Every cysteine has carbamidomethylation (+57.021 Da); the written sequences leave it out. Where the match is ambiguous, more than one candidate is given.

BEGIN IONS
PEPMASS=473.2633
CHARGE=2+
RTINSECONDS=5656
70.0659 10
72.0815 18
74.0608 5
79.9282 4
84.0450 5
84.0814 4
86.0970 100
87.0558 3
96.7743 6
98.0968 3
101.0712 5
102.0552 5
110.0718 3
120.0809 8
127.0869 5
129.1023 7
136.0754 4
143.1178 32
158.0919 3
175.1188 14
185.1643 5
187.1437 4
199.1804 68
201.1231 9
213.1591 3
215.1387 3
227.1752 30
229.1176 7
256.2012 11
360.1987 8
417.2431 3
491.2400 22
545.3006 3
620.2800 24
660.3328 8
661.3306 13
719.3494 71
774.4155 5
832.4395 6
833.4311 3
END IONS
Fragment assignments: 175.1188 -> y(1) | 360.1987 -> y(4) | 491.2400 -> y(5) | 620.2800 -> y(6) | 719.3494 -> y(7) | 832.4395 -> y(8) | 227.1752 -> b(2) | 158.0919 -> y(1)-NH3 | 199.1804 -> a(2) | 185.1643 -> internal-IV-CO | 201.1231 -> internal-VE-CO | 213.1591 -> internal-IV | 229.1176 -> internal-VE | 72.0815 -> imm. V | 84.0450 -> imm. E-H2O | 86.0970 -> imm. L/I | 102.0552 -> imm. E
Best candidate: IIVEMGGAR
Match probability: 0.99
Mods: none
Elemental formula: C40H72N12O12S
Monoisotopic mass: 944.5113 Da
Precursor error: +0.8 ppm
Bond coverage: 6 of 8
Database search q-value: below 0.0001
Neutral mass: 944.512 Da
Order not fixed by the main ion series: G6-A8

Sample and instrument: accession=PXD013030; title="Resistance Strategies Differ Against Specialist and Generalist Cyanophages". Experimental condition: organism: Synechococcus; treatment: cyanophage infection. Protein cleavage by trypsin. Data were collected with HCD fragmentation on Q Exactive.